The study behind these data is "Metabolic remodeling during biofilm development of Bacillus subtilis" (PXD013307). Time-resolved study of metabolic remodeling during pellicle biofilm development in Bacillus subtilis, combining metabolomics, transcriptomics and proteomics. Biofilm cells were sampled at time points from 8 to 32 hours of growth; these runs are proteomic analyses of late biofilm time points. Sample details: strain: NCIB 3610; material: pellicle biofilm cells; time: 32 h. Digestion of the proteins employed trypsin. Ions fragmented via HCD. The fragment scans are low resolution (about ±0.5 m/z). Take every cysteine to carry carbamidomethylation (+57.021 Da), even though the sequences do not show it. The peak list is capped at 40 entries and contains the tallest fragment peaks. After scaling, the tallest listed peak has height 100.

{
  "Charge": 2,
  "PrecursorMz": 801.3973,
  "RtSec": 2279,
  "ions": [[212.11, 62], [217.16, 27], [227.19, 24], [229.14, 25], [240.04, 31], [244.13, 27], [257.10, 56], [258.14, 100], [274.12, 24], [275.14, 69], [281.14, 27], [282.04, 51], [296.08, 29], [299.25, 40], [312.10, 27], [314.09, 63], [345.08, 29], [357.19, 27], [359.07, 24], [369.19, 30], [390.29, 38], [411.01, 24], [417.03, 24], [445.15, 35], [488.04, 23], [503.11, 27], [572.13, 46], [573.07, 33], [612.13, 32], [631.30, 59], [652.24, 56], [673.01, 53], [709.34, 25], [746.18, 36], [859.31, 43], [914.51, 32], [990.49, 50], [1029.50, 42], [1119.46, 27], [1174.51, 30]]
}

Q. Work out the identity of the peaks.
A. 275.14 (y_2) | 390.29 (y_3) | 503.11 (y_4) | 631.30 (y_5) | 746.18 (y_6) | 859.31 (y_7) | 990.49 (y_8) | 1119.46 (y_9) | 652.24 (y_11^2) | 709.34 (y_12^2) | 299.25 (b_3) | 612.13 (b_6) | 257.10 (y_2-18) | 281.14 (b_3-18) | 282.04 (b_3-17)

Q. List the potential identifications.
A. SPNPSEMLDKLDQK
Match confidence: high, 99%